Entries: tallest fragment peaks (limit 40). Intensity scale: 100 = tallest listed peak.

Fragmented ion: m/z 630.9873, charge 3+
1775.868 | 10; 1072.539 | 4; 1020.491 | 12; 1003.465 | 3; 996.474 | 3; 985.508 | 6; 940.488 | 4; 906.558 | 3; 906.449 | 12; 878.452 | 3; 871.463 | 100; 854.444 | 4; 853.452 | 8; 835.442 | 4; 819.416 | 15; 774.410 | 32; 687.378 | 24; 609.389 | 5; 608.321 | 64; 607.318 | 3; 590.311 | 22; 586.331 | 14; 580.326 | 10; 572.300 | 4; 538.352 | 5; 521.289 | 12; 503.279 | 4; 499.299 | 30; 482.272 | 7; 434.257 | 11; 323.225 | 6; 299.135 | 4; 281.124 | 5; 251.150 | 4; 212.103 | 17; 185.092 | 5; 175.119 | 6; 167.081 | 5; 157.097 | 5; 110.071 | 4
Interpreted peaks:
- internal SP-CO, 157.097
- internal SP-H2O, 167.081
- y1+, 175.119
- internal SP, 185.092
- internal PN, 212.103
- internal SPN-H2O, 281.124
- internal SPN, 299.135
- b1+, 434.257
- y5-NH3+, 482.272
- y5+, 499.299
- b2-H2O+, 503.279
- b2+, 521.289
- a3+, 580.326
- y6+, 586.331
- b3-H2O+, 590.311
- b3+, 608.321
- y7+, 687.378
- y8+, 774.410
- b5+, 819.416
- y9-H2O+, 853.452
- y9-NH3+, 854.444
- y9+, 871.463
- a6+, 878.452
- b6+, 906.449
- y10+, 985.508
- b7-NH3+, 1003.465
- b7+, 1020.491
- y11+, 1072.539
Matches:
1) [TMTpro]-ESSPNSNPSTSPGGIR (prob. 99%)
Modified residues: a TMTpro tag on the N-terminus
Elemental formula: C71[13C]7H128N22[15N]2O30
Precursor mass error: -0.2 ppm
Matched intensity: 89%
Cleavages seen: 11 of 15
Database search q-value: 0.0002
Organism: Rattus norvegicus
Residues the ladder does not order: P4-N5, P12-I15

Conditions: Material from Rattus norvegicus was analysed. Digestion protease: trypsin. Mass spectrometer used: Q Exactive HF.